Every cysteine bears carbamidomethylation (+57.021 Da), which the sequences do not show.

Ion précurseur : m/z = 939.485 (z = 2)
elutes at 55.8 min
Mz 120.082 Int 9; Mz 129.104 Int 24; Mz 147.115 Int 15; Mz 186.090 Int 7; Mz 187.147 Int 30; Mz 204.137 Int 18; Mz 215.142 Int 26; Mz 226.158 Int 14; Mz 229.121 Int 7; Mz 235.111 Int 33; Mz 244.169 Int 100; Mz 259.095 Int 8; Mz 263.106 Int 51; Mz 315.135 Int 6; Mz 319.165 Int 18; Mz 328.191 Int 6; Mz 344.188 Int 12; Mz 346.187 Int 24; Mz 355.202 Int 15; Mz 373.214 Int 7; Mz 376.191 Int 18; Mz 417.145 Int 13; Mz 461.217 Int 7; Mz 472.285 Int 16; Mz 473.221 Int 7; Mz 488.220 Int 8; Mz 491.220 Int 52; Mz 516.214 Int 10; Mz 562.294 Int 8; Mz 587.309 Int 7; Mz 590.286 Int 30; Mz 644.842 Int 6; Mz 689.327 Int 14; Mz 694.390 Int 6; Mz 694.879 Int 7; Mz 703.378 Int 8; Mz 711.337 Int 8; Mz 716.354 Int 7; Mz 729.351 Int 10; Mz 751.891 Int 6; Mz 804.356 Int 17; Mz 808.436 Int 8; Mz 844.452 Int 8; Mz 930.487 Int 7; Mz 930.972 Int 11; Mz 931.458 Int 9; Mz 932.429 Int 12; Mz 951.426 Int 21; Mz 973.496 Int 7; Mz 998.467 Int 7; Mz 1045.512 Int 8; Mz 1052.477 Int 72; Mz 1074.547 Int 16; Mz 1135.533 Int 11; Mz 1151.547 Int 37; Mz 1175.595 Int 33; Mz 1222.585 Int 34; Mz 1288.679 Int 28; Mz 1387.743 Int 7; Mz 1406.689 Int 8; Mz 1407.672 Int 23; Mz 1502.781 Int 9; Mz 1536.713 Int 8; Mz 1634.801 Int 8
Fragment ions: 120.082 = Imm-F; 129.104 = y1-H2O; 147.115 = y1; 226.158 = y2-H2O; 229.121 = int. LD; 235.111 = a2; 244.169 = y2; 263.106 = b2; 328.191 = int. LDV; 355.202 = y3-H2O; 373.214 = y3; 376.191 = b3; 472.285 = y4; 491.220 = b4; 562.294 = a5; 587.309 = y5; 590.286 = b5; 644.842 = y11^2+; 703.378 = b6; 716.354 = y6; 751.891 = y13^2+; 808.436 = y14^2+; 844.452 = y7; 930.487 = prec-H2O^2+; 930.972 = prec-NH3^2+; 973.496 = y8; 1074.547 = y9; 1175.595 = y10; 1288.679 = y11; 1387.743 = y12; 1406.689 = b12; 1502.781 = y13; 1634.801 = b14
Ranking: {"DFLDVLTTEKEDVEPK": "very strong"}
Modifications: none; Monoisotopic mass: 1876.9306 Da; Share of listed intensity explained: 54%; Bonds covered: 14 of 15; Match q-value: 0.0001; Protein match: PTS system sucrose-specific EIIBCA component (RAK27_10080, A0AAW9JWL4); Location: 604-619; Protein's organism: Carnobacterium maltaromaticum; Measured neutral mass: 1876.955 Da
Likely interfering peptide: TLEEGQAVTFDVEDGNR, charge 2, m/z 940.45; its peaks: 215.142 = b2; 344.188 = b3; 346.187 = y3; 461.217 = y4; 689.327 = y6; 729.351 = b7; 804.356 = y7; 951.426 = y8; 1052.477 = y9; 1151.547 = y10; 1222.585 = y11; 1407.672 = y13; 1536.713 = y14

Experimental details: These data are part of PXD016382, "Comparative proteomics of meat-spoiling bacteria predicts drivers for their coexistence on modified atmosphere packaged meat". Sample conditions: material: bacterial cells; medium: meat simulation medium; time: exponential growth phase. Proteins were proteolysed with trypsin. Mass spectrometer Q Exactive HF-X, fragmentation HCD.